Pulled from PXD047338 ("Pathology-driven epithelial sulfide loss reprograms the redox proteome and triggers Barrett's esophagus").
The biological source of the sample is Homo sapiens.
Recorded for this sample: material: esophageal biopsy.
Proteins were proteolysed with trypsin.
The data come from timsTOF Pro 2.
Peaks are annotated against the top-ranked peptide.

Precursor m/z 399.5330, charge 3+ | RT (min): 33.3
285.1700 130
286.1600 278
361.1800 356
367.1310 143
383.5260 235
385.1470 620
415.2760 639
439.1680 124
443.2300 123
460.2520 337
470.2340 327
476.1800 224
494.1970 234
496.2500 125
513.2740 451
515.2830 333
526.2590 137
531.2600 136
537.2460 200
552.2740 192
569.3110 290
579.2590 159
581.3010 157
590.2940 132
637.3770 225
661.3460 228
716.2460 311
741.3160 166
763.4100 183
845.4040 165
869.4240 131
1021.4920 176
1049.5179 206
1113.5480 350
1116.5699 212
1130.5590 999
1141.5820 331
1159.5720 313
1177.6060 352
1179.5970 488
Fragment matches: 361.1800: y3+ | 460.2520: y4+ | 285.1700: b2+ | 537.2460: b4+ | 443.2300: y4-NH3+
Interpretation: RQLDSIVGER and an aluminium ion in place of three protons (+23.958 Da), position not fixed by the fragments
How sure: 35%
Other candidates: other [65%]